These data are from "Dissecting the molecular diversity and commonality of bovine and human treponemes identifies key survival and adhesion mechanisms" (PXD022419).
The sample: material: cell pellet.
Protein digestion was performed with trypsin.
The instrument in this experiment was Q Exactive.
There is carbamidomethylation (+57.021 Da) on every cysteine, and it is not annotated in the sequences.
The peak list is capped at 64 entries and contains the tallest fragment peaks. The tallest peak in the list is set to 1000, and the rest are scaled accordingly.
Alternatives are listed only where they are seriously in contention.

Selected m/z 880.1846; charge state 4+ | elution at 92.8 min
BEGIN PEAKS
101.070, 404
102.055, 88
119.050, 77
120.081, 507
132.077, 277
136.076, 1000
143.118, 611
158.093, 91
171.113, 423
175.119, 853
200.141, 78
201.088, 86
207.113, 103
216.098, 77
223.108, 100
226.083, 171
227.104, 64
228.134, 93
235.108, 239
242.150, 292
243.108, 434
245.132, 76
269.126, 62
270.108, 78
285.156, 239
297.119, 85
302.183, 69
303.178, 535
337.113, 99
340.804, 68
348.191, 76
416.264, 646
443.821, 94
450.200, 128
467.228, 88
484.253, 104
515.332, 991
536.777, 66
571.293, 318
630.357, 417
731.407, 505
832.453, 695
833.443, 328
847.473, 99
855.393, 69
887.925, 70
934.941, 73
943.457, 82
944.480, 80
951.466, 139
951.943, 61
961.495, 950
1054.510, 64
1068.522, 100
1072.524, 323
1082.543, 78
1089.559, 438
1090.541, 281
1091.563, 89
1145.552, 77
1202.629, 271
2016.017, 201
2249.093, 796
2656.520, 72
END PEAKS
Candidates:
#1 GLNQASTNAQNGISFIQVAESYLQETTDVIQR and a sodium ion in place of a proton (+21.982 Da), position not fixed by the fragments [90%]
Protein match: Flagellar filament 33 kDa core protein (P21989) | Location: 58-89 | Measured neutral mass: 3516.709 Da
Fragment assignments: Y immonium (136.08), y4 (515.33), y8 (961.50), y1 (175.12), y19 (2249.09), y7 (832.45), y3 (416.26), a2 (143.12), y2 (303.18), F immonium (120.08), y6 (731.41), y9 (1089.56), internal-NQ (243.11), b2 (171.11), y5 (630.36), Q immonium (101.07), y9-NH3 (1072.52), internal-IQ (242.15), y10 (1202.63), b3 (285.16), internal-SF (235.11), y16^2+ (951.47), internal-QVAE(na) (450.20), b5 (484.25), internal-SF-CO (207.11), internal-LN (228.13), y1-NH3 (158.09), b5-NH3 (467.23), E immonium (102.06), y8-NH3 (944.48), internal-LN-CO (200.14), internal-TN (216.10), internal-ISF (348.19)